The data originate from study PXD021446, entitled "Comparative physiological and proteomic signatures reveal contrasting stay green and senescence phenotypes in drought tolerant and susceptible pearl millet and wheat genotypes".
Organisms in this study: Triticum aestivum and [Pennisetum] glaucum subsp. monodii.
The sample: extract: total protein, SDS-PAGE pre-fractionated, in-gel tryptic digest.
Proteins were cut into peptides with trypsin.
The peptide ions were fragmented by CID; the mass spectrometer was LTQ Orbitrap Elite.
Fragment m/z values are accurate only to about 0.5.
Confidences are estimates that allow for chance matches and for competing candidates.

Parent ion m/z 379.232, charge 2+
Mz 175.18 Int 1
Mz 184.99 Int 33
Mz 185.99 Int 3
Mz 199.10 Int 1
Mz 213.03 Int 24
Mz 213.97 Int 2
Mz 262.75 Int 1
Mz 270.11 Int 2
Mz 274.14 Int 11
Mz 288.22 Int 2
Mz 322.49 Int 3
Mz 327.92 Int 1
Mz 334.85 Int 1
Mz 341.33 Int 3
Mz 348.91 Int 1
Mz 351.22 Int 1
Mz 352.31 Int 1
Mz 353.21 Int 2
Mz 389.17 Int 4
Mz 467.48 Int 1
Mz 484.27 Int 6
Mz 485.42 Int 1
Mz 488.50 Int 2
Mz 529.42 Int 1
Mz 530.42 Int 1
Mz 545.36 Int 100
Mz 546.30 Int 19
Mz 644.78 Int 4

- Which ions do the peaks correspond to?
  274.14 -> y2 +VR, 389.17 -> y3 +D, 488.50 -> y4 +V, 545.36 -> y5 +G, 213.03 -> b2 +LV, 270.11 -> b3 +G, 484.27 -> b5 +VD, 184.99 -> a2, 341.33 -> a4, 485.42 -> b5 13C, 546.30 -> y5 13C

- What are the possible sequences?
  LVGVDVR
Probability: 99%

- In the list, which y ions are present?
  y2, y3, y4 and y5.

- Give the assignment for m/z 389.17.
  The peak at m/z 389.17 comes from y3, that is, the last 3 residues (DVR), charge 1+.

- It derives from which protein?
  phosphopyruvate hydratase (CFC21_065649, A0A9R1H4U6, Triticum aestivum), residues 123 to 129 (shared; other genes: 3).

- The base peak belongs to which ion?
  m/z 545.36 is assigned as y5, that is, the last 5 residues (GVDVR), charge 1+.